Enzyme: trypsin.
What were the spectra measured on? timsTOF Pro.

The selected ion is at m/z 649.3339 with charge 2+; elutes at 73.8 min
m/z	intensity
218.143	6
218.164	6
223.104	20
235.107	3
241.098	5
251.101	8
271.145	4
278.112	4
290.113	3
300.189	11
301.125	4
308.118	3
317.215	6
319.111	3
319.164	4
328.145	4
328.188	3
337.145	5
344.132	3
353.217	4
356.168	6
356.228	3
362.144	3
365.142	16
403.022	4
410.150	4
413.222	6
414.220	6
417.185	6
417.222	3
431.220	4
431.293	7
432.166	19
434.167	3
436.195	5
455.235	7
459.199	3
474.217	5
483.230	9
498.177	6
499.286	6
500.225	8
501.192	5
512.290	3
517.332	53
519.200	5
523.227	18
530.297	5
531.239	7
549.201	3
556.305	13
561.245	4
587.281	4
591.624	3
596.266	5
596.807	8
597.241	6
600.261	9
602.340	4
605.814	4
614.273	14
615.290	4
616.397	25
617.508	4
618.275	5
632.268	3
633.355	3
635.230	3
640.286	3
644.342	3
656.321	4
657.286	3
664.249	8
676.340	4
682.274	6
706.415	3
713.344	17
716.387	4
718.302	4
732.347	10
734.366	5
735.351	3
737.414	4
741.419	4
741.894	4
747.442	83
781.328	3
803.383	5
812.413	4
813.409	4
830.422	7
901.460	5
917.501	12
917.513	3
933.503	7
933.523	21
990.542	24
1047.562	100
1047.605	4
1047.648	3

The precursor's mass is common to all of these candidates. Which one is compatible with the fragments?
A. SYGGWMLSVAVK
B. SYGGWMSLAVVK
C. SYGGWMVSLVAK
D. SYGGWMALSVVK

Best fit: C
Ion types: b and y; matched: 11 for A, 10 for B, 13 for C and 10 for D.

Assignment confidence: high
Labelled peaks:
ion	m/z
a2	223.10
b2	251.10
internal-YGG	278.11
b3-H2O	290.11
y3-NH3	300.19
internal-GGW	301.13
b3	308.12
y3	317.22
b4	365.14
internal-GGWM	432.17
internal-GWMV	474.22
y5	517.33
y11-H2O²⁺	596.81
y11²⁺	605.81
y6	616.40
b6-H2O	664.25
b6	682.27
y7	747.44
b7	781.33
y8	933.52
y9	990.54
y10	1047.56